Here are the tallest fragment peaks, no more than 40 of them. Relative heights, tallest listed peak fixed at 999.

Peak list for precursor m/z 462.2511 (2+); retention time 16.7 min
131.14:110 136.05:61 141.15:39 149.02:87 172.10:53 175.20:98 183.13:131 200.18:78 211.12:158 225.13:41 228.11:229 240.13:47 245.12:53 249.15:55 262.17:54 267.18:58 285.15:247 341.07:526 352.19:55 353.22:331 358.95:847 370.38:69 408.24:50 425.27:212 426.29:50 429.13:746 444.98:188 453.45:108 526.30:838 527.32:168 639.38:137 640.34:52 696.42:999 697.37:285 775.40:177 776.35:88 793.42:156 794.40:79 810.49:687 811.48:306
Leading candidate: INGLTYSR
Confidence: 99%
Lower-ranked matches: -
Modified residues: none
Molecular formula: C40H66N12O13
Calculated monoisotopic mass: 922.4872 Da
Bond coverage: 7 of 7
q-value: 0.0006
Order not fixed by the main ion series: none
Peak labels: imm(Y) 136.05 | y(1) 175.20 | a(2) 200.18 | b(2)-NH3 211.12 | b(2) 228.11 | y(2)-NH3 245.12 | y(2) 262.17 | b(3)-H2O 267.18 | b(3) 285.15 | a(4) 370.38 | y(3)-NH3 408.24 | y(3) 425.27 | y(3) isotope 426.29 | precursor-H2O²⁺ 453.45 | y(4) 526.30 | y(4) isotope 527.32 | y(5) 639.38 | y(5) isotope 640.34 | y(6) 696.42 | y(6) isotope 697.37 | y(7)-NH3 793.42 | y(7)-NH3 isotope 794.40 | y(7) 810.49 | y(7) isotope 811.48

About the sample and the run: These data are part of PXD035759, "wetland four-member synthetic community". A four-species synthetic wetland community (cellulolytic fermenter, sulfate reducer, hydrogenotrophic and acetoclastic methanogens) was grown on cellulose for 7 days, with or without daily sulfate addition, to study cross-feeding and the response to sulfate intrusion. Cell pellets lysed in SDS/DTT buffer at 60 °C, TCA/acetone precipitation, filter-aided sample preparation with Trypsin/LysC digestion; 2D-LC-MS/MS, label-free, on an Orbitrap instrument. Sample details: organism: Ruminiclostridium cellulolyticum + Desulfovibrio vulgaris + Methanospirillum hungatei + Methanosaeta concilii; strain: H10 + Hildenborough + JF-1 + GP6; material: cells (quad-culture cell pellet); medium: modified VM medium with 10 g/L cellulose. Digestion protease: trypsin. The measurements used LTQ Orbitrap Elite as the mass spectrometer and HCD for fragmentation. Fragment m/z values are accurate only to about 0.5.